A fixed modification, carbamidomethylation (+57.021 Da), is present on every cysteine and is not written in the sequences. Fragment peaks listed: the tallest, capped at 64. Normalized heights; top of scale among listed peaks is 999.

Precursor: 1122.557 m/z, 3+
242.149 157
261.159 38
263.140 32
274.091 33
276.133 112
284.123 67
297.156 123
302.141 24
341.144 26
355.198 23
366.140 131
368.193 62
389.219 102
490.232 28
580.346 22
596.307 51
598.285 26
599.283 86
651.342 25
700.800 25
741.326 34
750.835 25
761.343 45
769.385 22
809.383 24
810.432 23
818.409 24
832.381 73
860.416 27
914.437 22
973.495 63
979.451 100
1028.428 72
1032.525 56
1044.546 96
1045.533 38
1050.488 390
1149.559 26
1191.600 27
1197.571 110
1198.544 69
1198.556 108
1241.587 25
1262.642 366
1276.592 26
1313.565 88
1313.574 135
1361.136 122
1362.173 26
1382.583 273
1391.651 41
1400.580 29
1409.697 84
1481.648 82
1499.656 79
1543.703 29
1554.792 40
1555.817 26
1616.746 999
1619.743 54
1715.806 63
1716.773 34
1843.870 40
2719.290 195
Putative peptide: VLPAQATEYAFAFIQVPQDEDARTDAVDSVV - probable
Modifications: none
Calculated monoisotopic mass: 3364.6463 Da
Share of listed intensity explained: 41%
Protein match: Staphylococcal nuclease domain-containing protein 1 (Snd1, Q78PY7)
Residues: 788-818
Stretches of unproven order: V1-A6, T7-E8, P17-Q18, E20-D21, A22-V31
Interpreted peaks: {"y10": 1032.525, "y12": 1276.592, "y13": 1391.651, "y15": 1616.746, "y16": 1715.806, "y17": 1843.870, "b6": 580.346, "b8": 810.432, "b9": 973.495, "b10": 1044.546, "b11": 1191.600, "b12": 1262.642, "b13": 1409.697, "internal-PAQ": 297.156, "internal-PQD": 341.144, "internal-PAQA": 368.193, "internal-FIQ": 389.219, "internal-PAQATE": 598.285}

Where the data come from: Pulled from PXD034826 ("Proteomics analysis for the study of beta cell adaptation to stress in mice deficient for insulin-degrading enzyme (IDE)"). Sampled organism(s): Mus musculus. Sample details: strain: NOD; material: pancreatic islets. The peptides come from proteins digested with trypsin. Data acquired on timsTOF. These are deconvoluted peaks, so an ion of higher charge, the precursor included, can appear at its 1+ m/z.